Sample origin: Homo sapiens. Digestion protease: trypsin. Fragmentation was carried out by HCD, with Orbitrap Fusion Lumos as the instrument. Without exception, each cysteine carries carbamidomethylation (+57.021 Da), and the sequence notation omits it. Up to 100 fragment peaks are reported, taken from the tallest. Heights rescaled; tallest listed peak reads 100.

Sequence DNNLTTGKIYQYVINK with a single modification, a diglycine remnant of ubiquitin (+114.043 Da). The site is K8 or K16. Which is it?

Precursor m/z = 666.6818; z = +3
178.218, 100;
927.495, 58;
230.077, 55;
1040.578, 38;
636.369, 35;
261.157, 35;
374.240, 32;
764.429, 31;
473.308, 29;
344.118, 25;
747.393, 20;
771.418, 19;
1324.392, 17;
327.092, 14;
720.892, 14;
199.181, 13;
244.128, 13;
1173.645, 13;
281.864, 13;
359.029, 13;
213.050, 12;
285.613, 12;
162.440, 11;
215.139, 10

Supporting ion data: y5 at 636.369, y7 at 927.495 and y8 at 1040.578. Fit: K8, not K16. Assigned site K8: DNNLTTGK(+114.04)IYQYVINK.

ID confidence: confident
Annotated peaks: b2-NH3 = 213.050; LT internal = 215.139; b2 = 230.077; y2-NH3 = 244.128; y2 = 261.157; b3-NH3 = 327.092; b3 = 344.118; y3 = 374.240; y4 = 473.308; y5 = 636.369; y11 2+ = 720.892; y6 = 764.429; y12 2+ = 771.418; y7 = 927.495; y8 = 1040.578